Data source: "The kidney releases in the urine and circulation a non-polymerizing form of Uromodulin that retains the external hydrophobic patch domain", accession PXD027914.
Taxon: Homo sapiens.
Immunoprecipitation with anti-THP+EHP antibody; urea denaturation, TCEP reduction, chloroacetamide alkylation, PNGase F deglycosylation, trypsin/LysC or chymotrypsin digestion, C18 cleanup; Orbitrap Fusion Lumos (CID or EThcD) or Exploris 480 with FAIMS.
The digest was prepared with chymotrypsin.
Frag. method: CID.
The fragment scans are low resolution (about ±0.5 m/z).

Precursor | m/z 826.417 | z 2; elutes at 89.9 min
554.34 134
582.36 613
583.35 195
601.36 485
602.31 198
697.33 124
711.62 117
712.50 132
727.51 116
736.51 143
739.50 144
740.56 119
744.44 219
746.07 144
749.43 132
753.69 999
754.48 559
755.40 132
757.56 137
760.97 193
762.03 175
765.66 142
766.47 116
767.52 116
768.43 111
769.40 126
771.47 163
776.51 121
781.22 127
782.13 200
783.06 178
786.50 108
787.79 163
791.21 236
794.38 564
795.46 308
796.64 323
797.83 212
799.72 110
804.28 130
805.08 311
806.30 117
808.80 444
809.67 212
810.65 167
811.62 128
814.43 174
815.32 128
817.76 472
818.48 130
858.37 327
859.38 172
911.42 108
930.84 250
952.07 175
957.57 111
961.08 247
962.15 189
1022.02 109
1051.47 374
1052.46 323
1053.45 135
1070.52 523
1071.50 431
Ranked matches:
- RSGAPIPDPC(cam)PPFLQ (confidence 90%)
Explained intensity: 32% | Bonds covered: 3 of 14 | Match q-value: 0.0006 | Protein match: Glutathione hydrolase 6 (GGT6, Q6P531) | Location: 329-343 | Observed mass: 1650.819 Da | Termini: one end was not made by the enzyme | Order not fixed by the main ion series: R1-I6, P7-D8, P9-C10, P11-Q15
Fragment annotation: y5 at 601.36, y7 at 858.37, y9 at 1070.52, b6 at 582.36, b8 at 794.38, b10 at 1051.47, a6 at 554.34, parent-H2O^2 at 817.76, y5 iso1 at 602.31, b8 iso1 at 795.46, y7 iso1 at 859.38, y9 iso1 at 1071.50